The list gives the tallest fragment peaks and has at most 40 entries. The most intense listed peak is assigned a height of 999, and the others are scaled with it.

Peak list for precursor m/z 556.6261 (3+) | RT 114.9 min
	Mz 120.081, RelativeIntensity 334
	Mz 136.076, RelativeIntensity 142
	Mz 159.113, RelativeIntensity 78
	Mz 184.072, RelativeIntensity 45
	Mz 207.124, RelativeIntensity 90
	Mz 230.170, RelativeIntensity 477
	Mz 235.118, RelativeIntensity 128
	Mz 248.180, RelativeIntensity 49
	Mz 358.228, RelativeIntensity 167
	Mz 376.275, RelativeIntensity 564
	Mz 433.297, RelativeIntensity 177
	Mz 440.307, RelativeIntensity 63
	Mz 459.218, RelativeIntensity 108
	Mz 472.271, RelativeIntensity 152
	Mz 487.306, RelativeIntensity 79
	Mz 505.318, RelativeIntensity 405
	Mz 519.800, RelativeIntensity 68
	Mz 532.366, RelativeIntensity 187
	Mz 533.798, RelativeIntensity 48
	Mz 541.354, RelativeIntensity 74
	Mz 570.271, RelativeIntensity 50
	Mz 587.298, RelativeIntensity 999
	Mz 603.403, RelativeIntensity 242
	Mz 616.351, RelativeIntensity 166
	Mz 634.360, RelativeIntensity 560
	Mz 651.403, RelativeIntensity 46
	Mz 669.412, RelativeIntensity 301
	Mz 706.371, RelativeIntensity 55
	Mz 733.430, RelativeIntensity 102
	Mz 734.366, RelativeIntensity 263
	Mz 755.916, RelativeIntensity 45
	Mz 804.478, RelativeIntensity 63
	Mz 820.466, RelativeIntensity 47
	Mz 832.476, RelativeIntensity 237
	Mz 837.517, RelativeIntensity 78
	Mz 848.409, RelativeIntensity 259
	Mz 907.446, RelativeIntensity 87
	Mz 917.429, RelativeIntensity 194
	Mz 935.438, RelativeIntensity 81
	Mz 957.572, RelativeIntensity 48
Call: (tmt)-QNDFNSVEEK(tmt)
Match confidence: 0.99
Mass error: -0.2 ppm
Bond coverage: 9 of 9
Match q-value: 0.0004
Protein: Complement component C7 (C7, P10643)
Species: Homo sapiens
Observed mass: 1666.856 Da
Fragment annotation:
120.081	Imm-F
230.170	whole tag
358.228	b1
376.275	y1
472.271	b2
487.306	y2-H2O
505.318	y2
570.271	b3-NH3
587.298	b3
616.351	y3-H2O
634.360	y3
706.371	a4
733.430	y4
734.366	b4
820.466	y5
848.409	b5
907.446	a6
917.429	b6-H2O
935.438	b6

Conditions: Source species: Homo sapiens. Recorded for this sample: material: lung tissue; clinical group: never-smoker lung adenocarcinoma without EGFR or ALK alteration; extract: tryptic peptides, high-pH reversed-phase fraction, global proteome; fraction: 16. Enzymatic digestion was performed using trypsin. The mass spectrometer used was Q Exactive, with HCD as the fragmentation method.